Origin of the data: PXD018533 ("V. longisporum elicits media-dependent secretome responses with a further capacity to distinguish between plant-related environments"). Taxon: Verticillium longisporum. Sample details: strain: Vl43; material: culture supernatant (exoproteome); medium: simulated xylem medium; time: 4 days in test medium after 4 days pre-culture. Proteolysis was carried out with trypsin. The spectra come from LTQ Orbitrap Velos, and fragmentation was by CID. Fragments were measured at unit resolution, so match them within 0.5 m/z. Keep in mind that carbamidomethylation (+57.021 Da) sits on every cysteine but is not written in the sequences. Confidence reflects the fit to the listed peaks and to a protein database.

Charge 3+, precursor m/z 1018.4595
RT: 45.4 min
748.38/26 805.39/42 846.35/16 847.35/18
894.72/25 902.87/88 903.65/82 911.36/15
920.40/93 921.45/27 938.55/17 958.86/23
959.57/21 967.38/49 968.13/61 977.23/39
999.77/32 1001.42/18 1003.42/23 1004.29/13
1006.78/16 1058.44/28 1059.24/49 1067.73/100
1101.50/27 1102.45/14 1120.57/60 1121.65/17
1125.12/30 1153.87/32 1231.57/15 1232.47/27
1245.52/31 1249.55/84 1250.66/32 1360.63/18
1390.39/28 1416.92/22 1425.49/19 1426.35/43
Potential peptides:
- AHLNEPEFYMQCGNIEVTN(deam)GGSDTLAGK, probability 0.90
Modifications: deamidation on N19 | Monoisotopic mass: 3052.3543 Da | Error: +0.8 ppm | Share of listed intensity explained: 74% | Bond coverage: 13 of 27 | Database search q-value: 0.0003 | From protein: lytic cellulose monooxygenase (C4-dehydrogenating) (HYQ45_006245, A0A8I2ZQH3) | Order taken from the database: A1-E5, P6-F8, C12-N14, V17-T18, G21-L25, G27-K28
Peak labels: y8 (748.38), y9 (805.39), b14^2+ (846.35), y17^2+ (847.35), b15^2+ (902.87), y18^2+ (911.36), y10 (920.40), y10 M+1 (921.45), b8 (938.55), b16-17^2+ or b16-18^2+ (958.86), b16^2+ (967.38), y19^2+ (977.23), y11-18 (1003.42), y11-18 M+1 (1004.29), y20^2+ or b18-18^2+ (1058.44), b18^2+ (1067.73), b9 (1101.50), b9 M+1 (1102.45), y12 (1120.57), y12 M+1 (1121.65), b19^2+ (1125.12), b20^2+ (1153.87), y13-18 (1231.57), b10 (1232.47), y23^2+ (1245.52), y13 (1249.55), y13 M+1 (1250.66), b11 (1360.63), b25^2+ (1390.39), b26^2+ (1425.49)